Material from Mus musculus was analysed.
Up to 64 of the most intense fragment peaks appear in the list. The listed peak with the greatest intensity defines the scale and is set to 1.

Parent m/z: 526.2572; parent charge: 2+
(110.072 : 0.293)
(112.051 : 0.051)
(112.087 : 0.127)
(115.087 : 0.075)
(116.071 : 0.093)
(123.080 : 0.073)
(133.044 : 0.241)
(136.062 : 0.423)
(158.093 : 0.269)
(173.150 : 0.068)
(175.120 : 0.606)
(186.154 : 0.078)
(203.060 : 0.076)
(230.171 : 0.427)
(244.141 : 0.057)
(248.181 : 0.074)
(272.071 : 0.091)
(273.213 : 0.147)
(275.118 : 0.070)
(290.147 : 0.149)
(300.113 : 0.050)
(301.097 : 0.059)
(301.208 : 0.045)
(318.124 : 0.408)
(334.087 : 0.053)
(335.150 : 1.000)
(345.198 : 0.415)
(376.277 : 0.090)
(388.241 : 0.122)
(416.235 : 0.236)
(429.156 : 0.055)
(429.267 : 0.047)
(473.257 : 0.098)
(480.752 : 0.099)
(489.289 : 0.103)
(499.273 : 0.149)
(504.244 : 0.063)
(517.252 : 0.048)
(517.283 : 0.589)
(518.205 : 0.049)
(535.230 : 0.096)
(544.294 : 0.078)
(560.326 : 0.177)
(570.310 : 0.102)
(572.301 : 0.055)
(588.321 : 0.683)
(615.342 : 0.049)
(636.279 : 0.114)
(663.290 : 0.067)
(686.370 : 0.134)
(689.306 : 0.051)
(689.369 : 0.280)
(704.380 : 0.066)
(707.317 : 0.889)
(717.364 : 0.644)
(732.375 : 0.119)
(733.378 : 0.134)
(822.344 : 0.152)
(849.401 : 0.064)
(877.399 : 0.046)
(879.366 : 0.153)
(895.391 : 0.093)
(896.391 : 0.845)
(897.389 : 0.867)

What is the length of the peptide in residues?
7 residues in total.

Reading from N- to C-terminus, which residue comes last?
Arginine (R).

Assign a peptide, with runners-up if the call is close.
* [TMT6plex]-N[Deamidated]ATAEC[Carbamidomethyl]R (0.99)

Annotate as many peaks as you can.
| m/z | ion |
|---|---|
| 175.120 | y1 |
| 335.150 | y2 |
| 535.230 | y4 |
| 636.279 | y5 |
| 707.317 | y6 |
| 345.198 | b1 |
| 416.235 | b2 |
| 517.283 | b3 |
| 588.321 | b4 |
| 717.364 | b5 |
| 877.399 | b6 |
| 158.093 | y1-17 |
| 318.124 | y2-17 |
| 518.205 | y4-17 |
| 689.306 | y6-18 |
| 499.273 | b3-18 |
| 570.310 | b4-18 |
| 388.241 | a2 |
| 489.289 | a3 |
| 560.326 | a4 |
| 689.369 | a5 |
| 849.401 | a6 |
| 517.252 | prec-18^2 |
| 112.087 | immonium R-17 |
| 133.044 | immonium C(cam) |
| 230.171 | cleaved tag |

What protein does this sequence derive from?
Microfibrillar-associated protein 5 (Mfap5, Q9QZJ6), residues 70 to 76.